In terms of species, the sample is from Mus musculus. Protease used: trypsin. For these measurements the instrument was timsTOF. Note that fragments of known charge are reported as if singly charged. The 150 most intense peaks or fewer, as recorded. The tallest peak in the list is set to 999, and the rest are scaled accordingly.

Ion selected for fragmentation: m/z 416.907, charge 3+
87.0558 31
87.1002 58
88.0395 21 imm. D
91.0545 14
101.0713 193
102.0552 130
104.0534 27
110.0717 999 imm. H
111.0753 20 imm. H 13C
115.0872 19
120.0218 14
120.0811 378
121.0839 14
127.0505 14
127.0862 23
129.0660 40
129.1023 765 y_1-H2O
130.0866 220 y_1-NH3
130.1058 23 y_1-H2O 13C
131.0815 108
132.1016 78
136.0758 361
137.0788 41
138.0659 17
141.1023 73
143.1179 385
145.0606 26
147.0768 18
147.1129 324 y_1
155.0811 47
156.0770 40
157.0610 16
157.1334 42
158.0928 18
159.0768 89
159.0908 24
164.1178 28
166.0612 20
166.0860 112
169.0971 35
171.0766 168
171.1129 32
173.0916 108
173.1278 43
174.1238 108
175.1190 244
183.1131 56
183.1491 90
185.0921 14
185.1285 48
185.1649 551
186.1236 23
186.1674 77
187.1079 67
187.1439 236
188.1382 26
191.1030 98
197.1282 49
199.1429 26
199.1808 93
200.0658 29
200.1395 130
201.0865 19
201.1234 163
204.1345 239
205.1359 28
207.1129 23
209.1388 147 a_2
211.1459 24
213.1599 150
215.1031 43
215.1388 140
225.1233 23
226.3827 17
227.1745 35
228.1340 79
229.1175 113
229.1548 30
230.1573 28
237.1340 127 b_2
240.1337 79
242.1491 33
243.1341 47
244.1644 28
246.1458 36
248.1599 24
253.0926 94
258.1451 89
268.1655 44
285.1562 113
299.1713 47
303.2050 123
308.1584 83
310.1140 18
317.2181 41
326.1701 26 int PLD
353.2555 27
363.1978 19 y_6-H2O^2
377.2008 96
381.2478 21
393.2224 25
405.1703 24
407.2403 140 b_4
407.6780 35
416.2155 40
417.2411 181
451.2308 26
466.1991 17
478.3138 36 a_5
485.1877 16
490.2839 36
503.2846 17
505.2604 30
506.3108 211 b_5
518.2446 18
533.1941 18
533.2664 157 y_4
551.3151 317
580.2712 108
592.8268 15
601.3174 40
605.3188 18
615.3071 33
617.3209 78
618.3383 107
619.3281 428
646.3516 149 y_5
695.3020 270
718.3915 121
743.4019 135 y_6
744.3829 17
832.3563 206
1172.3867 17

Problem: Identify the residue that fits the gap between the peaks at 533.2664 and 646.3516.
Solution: Peak-to-peak difference 113.0852; matches leucine or isoleucine (L/I), residue mass 113.0841.

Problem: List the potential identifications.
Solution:
1. HVLGVPLDDRK, very strong, 98%

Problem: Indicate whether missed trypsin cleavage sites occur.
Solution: 1, namely after R10.

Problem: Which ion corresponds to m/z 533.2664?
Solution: That peak, m/z 533.2664, is y_4: the last 4 residues (DDRK), charge 1+.

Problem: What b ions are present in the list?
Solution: b2, b4 and b5.

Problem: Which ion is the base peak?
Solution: m/z 110.0717 = imm. H; the immonium ion of histidine.